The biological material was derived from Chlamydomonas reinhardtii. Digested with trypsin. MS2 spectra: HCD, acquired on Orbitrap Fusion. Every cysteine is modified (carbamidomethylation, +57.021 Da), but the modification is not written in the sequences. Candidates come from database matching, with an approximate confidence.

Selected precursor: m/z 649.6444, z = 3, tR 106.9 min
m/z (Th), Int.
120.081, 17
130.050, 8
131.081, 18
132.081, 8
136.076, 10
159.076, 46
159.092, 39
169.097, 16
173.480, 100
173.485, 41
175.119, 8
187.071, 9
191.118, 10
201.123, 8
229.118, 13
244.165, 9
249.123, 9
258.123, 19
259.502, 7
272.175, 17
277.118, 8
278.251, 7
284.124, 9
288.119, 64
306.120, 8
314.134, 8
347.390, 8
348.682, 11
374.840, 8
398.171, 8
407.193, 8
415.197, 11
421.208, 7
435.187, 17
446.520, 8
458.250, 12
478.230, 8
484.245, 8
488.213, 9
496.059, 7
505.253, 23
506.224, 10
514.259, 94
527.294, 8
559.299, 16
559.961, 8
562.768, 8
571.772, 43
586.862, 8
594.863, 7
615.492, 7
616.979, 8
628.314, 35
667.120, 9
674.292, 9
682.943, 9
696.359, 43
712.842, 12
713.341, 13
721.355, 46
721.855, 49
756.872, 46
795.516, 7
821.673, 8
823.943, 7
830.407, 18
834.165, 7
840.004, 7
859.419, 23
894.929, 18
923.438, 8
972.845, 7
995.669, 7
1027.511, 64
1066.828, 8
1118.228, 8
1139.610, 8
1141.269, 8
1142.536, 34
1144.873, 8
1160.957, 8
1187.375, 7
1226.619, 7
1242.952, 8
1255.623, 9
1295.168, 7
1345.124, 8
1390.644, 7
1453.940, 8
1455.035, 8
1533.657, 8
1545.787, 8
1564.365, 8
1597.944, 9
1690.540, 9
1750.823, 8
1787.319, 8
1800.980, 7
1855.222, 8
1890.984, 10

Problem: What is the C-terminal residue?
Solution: That is arginine (R).

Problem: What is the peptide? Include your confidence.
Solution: TGEFAWIDPAYHTPWR
ID confidence: confident

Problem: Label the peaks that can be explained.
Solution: 120.081: immonium F; 131.081: a2; 136.076: immonium Y; 159.076: b2; 159.092: immonium W; 169.097: int PA; 175.119: y1; 187.071: int GE; 201.123: int ID-28; 229.118: int ID; 249.123: int EF-28; 258.123: int AW; 277.118: int EF; 284.124: int DPA; 288.119: b3; 348.682: y5^2; 407.193: a4; 415.197: int WID; 421.208: y6-18^2; 435.187: b4; 458.250: y3; 478.230: a5; 488.213: b5-18; 505.253: y8-18^2; 506.224: b5; 514.259: y8^2; 559.299: y4; 562.768: y9-18^2; 571.772: y9^2; 628.314: y10^2; 674.292: b6-18; 696.359: y5; 712.842: y11-17^2; 713.341: y11-17^2 isotope; 721.355: y11^2; 721.855: y11^2 isotope; 756.872: y12^2; 830.407: y13^2; 859.419: y6; 894.929: y14^2; 923.438: y15^2; 1027.511: y8; 1142.536: y9; 1255.623: y10

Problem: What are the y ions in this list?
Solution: y1, y3, y4, y5, y6, y8, y9, y10, y11, y12, y13, y14 and y15.

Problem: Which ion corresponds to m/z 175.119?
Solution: Identity of m/z 175.119: y1 - the last residue (R), charge 1+.